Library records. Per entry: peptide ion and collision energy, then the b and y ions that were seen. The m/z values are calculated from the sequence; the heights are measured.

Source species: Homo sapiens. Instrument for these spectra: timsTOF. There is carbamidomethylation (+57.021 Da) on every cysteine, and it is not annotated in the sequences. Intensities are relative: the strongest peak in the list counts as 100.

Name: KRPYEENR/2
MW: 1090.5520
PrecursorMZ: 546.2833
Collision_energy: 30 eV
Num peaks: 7
289.162 79 y2
547.247 47 y4
674.362 25 b5
710.310 53 y5
803.405 20 b6
807.363 100 y6
917.448 31 b7

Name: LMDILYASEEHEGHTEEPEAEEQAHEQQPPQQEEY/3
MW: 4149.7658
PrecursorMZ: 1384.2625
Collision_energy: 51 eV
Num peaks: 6
473.243 100 b4
586.327 30 b5
696.284 57 y5
890.389 55 y7
1631.199 17 b28(2+)
1679.726 35 b29(2+)

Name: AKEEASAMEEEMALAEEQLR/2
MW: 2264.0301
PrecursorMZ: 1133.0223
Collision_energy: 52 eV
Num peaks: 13
329.182 100 b3
416.262 80 y3
458.225 68 b4
529.262 52 b5
545.304 84 y4
616.294 35 b6
674.347 58 y5
687.331 27 b7
745.384 73 y6
818.371 73 b8
858.468 12 y7
929.505 11 y8
1189.588 64 y10

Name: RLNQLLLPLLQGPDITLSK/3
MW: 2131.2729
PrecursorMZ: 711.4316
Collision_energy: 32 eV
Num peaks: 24
313.193 100 b5(2+)
369.735 59 b6(2+)
426.277 52 b7(2+)
448.277 35 y4
474.803 78 b8(2+)
479.764 46 y9(2+)
512.294 14 b4
536.306 54 y10(2+)
587.887 36 b10(2+)
625.378 36 b5
641.374 54 y12(2+)
651.916 75 b11(2+)
680.427 40 b12(2+)
697.916 25 y13(2+)
738.462 31 b6
773.440 52 y7
830.462 51 y8
851.546 65 b7
958.520 42 y9
1061.683 5 b9
1071.604 19 y10
1174.767 25 b10
1184.688 19 y11
1281.741 30 y12